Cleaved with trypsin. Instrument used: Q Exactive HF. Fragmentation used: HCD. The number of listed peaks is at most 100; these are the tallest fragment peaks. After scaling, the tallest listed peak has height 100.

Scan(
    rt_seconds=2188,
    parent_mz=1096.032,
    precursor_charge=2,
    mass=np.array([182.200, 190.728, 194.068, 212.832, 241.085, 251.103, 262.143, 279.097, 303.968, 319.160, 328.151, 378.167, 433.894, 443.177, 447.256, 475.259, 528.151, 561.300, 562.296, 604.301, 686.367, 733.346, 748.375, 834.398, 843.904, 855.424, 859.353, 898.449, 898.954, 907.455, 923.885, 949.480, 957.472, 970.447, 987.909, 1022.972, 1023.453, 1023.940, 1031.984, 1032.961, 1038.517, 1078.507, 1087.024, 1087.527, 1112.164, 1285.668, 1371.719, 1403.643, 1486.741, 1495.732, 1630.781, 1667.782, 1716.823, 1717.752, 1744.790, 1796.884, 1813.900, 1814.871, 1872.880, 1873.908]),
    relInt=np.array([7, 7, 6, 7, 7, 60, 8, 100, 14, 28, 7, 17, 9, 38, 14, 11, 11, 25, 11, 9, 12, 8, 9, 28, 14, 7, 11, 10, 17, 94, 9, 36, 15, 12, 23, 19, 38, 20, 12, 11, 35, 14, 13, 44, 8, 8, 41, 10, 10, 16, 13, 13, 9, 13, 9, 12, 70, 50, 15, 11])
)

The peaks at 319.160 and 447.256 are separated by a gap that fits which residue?
Here the gap is 128.096, a match for lysine (K) with its residue mass of 128.095.

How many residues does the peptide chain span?
Its length is 19 residues.

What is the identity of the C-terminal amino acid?
K = lysine.

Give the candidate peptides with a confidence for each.
DYVPTEDSPRLEVENKGDK (confidence 99%)

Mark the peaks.
a2	251.10
y2	262.14
b2	279.10
y3	319.16
internal PTE	328.15
b3	378.17
internal PTED	443.18
y4	447.26
y5	561.30
y12^2	686.37
y16-H2O^2	898.45
y16-NH3^2	898.95
y16^2	907.46
b18^2	1022.97
y18^2	1038.52
p-H2O^2	1087.02
p-NH3^2	1087.53
y12	1371.72
y13	1486.74
b14	1630.78
y15	1716.82
b15	1744.79
y16-NH3	1796.88
y16	1813.90
b16	1872.88

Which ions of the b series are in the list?
b2, b3, b14, b15, b16 and b18.

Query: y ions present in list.
y2, y3, y4, y5, y12, y13, y15, y16 and y18.

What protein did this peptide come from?
Myomesin-1 (Myom1, Q62234), residues 1156 to 1174.